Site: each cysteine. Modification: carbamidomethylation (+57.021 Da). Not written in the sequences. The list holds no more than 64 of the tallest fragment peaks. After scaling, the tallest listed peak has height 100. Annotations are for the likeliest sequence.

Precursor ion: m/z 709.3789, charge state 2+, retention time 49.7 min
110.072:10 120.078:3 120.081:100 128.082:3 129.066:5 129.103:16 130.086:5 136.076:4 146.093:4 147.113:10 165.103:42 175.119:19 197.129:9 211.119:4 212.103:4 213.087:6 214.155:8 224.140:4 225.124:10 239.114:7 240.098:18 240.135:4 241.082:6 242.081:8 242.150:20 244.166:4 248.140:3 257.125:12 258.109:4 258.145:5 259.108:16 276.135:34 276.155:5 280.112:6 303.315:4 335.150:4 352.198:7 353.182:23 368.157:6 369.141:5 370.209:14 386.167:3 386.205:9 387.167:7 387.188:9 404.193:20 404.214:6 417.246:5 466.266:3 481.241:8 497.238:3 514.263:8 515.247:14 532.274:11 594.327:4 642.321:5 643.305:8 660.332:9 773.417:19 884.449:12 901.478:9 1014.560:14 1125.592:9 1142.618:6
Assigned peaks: 147.11 is y1 +K | 276.16 is y2 +E | 404.21 is y3 +Q | 532.27 is y4 +Q | 660.33 is y5 +Q | 773.42 is y6 +L | 901.48 is y7 +Q | 1014.56 is y8 +L | 276.14 is b2 +FQ | 404.19 is b3 +Q | 129.10 is y1-H2O | 130.09 is y1-NH3 | 258.15 is y2-H2O | 386.21 is y3-H2O | 387.19 is y3-NH3 | 514.26 is y4-H2O | 515.25 is y4-NH3 | 642.32 is y5-H2O | 643.31 is y5-NH3 | 884.45 is y7-NH3 | 1125.59 is y9-NH3 | 259.11 is b2-NH3 | 387.17 is b3-NH3 | 248.14 is a2 | 214.16 is internal QL-CO | 240.10 is internal QE-H2O | 242.15 is internal QL | 257.13 is internal QQ | 258.11 is internal QE | 368.16 is internal QQE-H2O | 370.21 is internal QQL | 386.17 is internal QQE | 120.08 is imm(F)
Likeliest peptide: FQQLQLQQQEK
ID confidence: confident, 99%
PTMs: none
Formula: C62H100N18O20
Calculated mass: 1416.7361 Da
Precursor error: +5.0 ppm
Share of listed intensity explained: 66%
Bond coverage: 9 of 10
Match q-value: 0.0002
Species: Mus musculus
Neutral mass: 1416.743 Da

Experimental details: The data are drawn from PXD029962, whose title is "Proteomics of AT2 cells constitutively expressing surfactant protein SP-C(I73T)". The sample was obtained from Mus musculus. The sample: strain: C57BL/6J; material: isolated lung alveolar type 2 cells; genotype: Sftpc I73T knock-in with Emc3 deletion in AT2 cells (I73T/CreERT;Emc3 flox/flox). The protein sample was treated with trypsin for digestion. Fragmentation was carried out by HCD, with Q Exactive HF as the instrument.